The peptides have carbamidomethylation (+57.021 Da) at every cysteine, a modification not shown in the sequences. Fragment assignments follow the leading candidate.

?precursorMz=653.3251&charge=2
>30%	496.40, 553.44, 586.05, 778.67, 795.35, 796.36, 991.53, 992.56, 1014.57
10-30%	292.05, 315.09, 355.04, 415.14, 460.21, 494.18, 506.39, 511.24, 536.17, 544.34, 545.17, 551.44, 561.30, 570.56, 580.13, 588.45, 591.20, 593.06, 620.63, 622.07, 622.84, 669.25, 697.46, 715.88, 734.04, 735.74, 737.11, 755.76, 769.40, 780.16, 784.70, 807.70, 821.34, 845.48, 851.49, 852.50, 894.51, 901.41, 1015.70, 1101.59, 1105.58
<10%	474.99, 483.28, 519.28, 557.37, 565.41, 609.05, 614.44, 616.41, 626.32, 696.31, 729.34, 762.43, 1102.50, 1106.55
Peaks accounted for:
292.05	y(3)+ +SGE
561.30	y(5)+ +RI
795.35	y(7)+ +FS
894.51	y(8)+ +V
991.53	y(9)+ +P
496.40	y(9)++
1105.58	y(10)+ +N
553.44	y(10)++
315.09	b(3)+ +AEN
511.24	b(5)+ +PV
901.41	b(8)+ +FSR
1014.57	b(9)+ +I
1101.59	b(10)+ +S
494.18	b(5)-NH3+
483.28	a(5)+
796.36	y(7)+ iso1
992.56	y(9)+ iso1
1015.70	b(9)+ iso1
1102.50	b(10)+ iso1
1106.55	y(10)+ iso1
Sequence: AENPVFSRISGE (confidence 99%)
Formula: C56H88N16O20; Monoisotopic mass: 1304.6361 Da; Mass error: -0.3 ppm; Intensity explained: 48%; Bonds covered: 8 of 11; Protein match: BAG family molecular chaperone regulator 1A (bag101, O60125); Organism: Schizosaccharomyces pombe

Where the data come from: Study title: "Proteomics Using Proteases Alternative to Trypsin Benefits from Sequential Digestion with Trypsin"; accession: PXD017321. The sample originates from Schizosaccharomyces pombe OY26. Acquisition details: instrument LTQ Orbitrap Elite, fragmentation CID. Fragment tolerance: 0.5 m/z.